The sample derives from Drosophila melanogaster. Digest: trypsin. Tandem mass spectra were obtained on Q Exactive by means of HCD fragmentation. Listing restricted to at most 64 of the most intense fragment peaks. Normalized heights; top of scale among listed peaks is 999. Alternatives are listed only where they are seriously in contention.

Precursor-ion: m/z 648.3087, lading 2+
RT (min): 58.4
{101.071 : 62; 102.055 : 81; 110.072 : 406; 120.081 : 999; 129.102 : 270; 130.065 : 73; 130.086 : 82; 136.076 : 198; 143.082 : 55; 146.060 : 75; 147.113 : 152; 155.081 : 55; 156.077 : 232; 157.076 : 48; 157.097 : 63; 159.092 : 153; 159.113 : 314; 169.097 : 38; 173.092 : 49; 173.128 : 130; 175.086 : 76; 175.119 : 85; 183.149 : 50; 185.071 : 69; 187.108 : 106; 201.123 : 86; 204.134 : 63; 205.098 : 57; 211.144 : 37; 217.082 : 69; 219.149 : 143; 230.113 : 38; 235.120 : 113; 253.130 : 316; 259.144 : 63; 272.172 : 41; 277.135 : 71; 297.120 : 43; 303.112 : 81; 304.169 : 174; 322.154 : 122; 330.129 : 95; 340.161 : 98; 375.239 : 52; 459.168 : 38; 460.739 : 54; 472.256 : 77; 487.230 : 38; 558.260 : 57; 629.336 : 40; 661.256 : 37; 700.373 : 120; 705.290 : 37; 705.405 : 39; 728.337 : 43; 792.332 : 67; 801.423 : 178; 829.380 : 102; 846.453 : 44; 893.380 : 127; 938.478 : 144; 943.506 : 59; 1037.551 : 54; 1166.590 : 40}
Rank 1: VGFVTSM(ox)AFSPH, probability 0.99
Mods: oxidation on M7 | Mass error: +1.0 ppm | Intensity explained: 49% | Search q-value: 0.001 | Protein: U3 small nucleolar RNA-associated protein 18 homolog (wcd, Q9V7P1) | Position in protein: 471-482 | Species: Drosophila melanogaster | Precursor neutral mass: 1294.603 Da | Peptide ends: one end was not made by the enzyme | Order not fixed by the main ion series: V1-G2, S6-M7
Peaks accounted for: 120.08 imm. F | 110.07 imm. H | 253.13 y2 | 129.10 a2 | 156.08 y1 | 304.17 b3 | 173.13 int. VT-CO | 893.38 y8 | 322.15 y3-H2O | 235.12 y2-H2O | 829.38 y8-CH4SO | 340.16 y3 | 201.12 int. VT | 792.33 y7 | 157.10 b2 | 205.10 int. GF | 558.26 y5 | 728.34 y7-CH4SO | 487.23 y4